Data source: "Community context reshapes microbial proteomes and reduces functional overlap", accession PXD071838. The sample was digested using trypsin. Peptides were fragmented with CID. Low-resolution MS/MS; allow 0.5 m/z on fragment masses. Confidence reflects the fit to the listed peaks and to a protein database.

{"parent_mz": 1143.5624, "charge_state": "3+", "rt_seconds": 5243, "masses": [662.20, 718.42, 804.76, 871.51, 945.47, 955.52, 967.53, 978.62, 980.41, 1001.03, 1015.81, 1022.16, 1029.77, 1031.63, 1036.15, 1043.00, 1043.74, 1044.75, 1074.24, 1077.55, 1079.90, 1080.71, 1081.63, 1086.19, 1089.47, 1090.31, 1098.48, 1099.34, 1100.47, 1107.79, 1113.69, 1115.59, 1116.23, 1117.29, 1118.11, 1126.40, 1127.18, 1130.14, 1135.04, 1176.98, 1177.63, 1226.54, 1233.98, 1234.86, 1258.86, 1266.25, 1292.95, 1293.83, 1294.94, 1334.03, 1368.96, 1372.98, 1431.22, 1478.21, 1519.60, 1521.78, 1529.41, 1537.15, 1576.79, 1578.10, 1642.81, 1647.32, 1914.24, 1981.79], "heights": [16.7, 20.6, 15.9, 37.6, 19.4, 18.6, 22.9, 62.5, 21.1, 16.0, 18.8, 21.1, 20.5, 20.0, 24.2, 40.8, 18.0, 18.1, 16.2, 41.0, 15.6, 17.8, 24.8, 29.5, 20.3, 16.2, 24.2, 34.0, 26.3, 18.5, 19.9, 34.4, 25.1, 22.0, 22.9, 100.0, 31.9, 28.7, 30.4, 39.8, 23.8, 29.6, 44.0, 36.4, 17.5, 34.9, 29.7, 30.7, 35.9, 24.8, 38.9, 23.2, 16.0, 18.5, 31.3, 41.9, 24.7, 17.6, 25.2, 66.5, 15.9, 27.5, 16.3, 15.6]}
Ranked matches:
1) LIMNSDAVSYYATFDNYQVGVVQANYIIEK [tentative, 60%]
Observed mass: 3427.665 Da
Assignments: 978.62: y8; 1077.55: y9; 1233.98: y11; 1576.79: b14; 1098.48: b19²⁺; 1226.54: b22²⁺; 1334.03: y23-H2O²⁺; 1176.98: b21²⁺ or y10; 1234.86: y11 M+1